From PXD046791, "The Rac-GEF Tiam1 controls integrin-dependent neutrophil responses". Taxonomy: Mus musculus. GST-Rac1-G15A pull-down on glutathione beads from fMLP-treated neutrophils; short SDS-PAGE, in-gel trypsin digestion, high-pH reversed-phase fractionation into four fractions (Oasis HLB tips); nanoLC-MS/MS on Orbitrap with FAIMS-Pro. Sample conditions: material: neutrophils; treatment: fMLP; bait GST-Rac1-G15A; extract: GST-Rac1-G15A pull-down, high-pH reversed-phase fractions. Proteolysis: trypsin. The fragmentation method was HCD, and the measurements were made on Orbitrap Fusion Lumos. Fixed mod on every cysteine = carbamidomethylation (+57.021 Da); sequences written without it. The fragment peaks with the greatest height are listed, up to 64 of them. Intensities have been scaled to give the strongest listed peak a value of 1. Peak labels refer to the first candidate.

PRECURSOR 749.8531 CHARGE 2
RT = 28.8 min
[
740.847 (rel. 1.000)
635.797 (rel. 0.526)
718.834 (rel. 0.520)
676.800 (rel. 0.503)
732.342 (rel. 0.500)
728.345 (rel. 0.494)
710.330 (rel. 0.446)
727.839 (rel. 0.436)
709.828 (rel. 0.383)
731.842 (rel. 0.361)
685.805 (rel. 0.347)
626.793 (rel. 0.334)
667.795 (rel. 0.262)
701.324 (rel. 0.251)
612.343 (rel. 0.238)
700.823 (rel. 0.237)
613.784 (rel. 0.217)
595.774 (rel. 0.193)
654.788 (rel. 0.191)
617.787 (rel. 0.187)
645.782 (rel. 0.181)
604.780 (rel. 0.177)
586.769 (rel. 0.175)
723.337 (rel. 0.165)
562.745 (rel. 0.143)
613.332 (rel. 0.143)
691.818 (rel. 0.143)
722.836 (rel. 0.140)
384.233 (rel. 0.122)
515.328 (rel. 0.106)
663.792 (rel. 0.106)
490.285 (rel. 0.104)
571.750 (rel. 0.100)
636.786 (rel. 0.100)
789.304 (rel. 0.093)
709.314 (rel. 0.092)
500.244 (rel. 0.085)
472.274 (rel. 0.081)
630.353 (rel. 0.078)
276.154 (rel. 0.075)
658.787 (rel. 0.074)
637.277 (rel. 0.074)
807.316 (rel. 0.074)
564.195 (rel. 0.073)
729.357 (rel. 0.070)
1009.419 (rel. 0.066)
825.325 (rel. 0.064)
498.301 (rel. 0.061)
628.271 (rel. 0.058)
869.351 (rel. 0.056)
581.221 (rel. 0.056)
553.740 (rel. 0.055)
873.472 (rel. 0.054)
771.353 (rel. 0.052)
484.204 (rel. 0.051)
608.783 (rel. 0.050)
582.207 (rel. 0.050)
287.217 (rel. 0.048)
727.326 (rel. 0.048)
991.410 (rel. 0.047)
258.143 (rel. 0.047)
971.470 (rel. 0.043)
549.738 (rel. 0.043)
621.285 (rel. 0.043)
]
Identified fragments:
y2	276.154
y4	490.285
y6	771.353
y10(2+)	635.797
b4	498.301
b5	613.332
b8	1009.419
b11(2+)	676.800
y2-H2O	258.143
y4-H2O	472.274
y7-NH3	869.351
y10-H2O(2+)	626.793
b8-H2O	991.410
b11-H2O(2+)	667.795
prec-H2O(2+)	740.847
int(DLRD)	500.244
Peptide matches:
* LDLRDDKDTIEK with a calcium ion in place of two protons (+37.947 Da); the site is not settled (90%)